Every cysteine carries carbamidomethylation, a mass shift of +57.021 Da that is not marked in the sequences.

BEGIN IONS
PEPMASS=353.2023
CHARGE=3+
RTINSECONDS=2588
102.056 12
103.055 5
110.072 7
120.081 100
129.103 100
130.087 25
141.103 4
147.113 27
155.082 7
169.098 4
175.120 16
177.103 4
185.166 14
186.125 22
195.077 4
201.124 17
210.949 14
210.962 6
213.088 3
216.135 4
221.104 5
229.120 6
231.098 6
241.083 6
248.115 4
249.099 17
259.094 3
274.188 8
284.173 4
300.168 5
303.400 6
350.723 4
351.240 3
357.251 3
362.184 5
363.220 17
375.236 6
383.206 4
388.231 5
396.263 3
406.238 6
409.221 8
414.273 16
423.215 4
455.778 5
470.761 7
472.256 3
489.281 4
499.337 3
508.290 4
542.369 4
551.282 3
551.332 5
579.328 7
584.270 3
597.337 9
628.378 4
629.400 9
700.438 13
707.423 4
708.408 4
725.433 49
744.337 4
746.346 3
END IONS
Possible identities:
1. VEEASKGPLK | firm
Elemental formula: C46H80N12O16
Intensity explained: 36%
From protein: Glyceraldehyde-3-phosphate dehydrogenase 1 (Gapdh1, P07486)
Protein positions: 259-268
Protein's organism: Drosophila melanogaster
Residues the ladder does not order: V1-E2, P8-L9
Assigned peaks: imm. E (102.056), y1-H2O (129.103), y1-NH3 (130.087), y1 (147.113), a2 (201.124), b2 (229.120), y7 2+ (350.723), y3 (357.251), y4-H2O (396.263), y8-H2O 2+ (406.238), y4 (414.273), y9-H2O 2+ (470.761), y5 (542.369), y6 (629.400), y7 (700.438)

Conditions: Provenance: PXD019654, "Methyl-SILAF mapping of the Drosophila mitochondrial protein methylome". Organism: Drosophila melanogaster. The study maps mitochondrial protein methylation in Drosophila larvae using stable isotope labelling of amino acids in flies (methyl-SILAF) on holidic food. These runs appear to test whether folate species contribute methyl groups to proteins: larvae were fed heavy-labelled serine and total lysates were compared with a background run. Proteins were proteolysed with trypsin. Acquired with HCD fragmentation.